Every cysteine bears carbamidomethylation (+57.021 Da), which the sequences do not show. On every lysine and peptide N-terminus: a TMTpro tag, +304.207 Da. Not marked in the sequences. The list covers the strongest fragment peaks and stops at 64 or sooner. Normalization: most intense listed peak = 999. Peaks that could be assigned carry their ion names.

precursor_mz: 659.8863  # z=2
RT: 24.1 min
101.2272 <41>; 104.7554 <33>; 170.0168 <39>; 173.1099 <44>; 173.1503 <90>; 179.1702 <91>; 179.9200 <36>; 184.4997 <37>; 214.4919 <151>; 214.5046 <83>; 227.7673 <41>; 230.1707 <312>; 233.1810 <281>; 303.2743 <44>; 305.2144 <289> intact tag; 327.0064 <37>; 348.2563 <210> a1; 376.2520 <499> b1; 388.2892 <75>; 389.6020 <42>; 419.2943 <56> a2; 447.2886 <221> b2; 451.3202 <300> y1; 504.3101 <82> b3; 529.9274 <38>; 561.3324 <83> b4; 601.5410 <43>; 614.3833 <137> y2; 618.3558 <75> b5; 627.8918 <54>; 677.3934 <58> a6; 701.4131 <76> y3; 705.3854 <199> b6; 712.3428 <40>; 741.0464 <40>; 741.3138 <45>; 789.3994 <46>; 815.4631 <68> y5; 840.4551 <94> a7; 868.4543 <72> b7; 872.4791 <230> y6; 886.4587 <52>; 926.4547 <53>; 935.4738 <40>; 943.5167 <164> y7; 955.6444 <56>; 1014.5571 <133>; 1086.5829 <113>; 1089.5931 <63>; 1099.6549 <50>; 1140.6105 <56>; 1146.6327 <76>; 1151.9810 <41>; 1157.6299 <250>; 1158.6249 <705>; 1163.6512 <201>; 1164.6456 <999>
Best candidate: AAGGGSYK
Posterior probability: 0.99
Mods: only the fixed ones; Elemental formula: C46[13C]14H97N11[15N]4O17; Share of listed intensity explained: 38%; Source protein: ATP-dependent RNA helicase DDX1 (DDX1, Q92499); Location: 695-702; Taxon: Homo sapiens; Measured neutral mass: 1317.758 Da; Order not fixed by the main ion series: none

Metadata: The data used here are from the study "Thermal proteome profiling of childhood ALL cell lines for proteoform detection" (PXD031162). Taxonomy: Homo sapiens. Sample conditions: material: cells; health: childhood B cell precursor acute lymphoblastic leukemia; extract: soluble protein after heat treatment; fraction: 56. Protease: trypsin. Peptides were fragmented with HCD and the spectra were recorded on Q Exactive HF.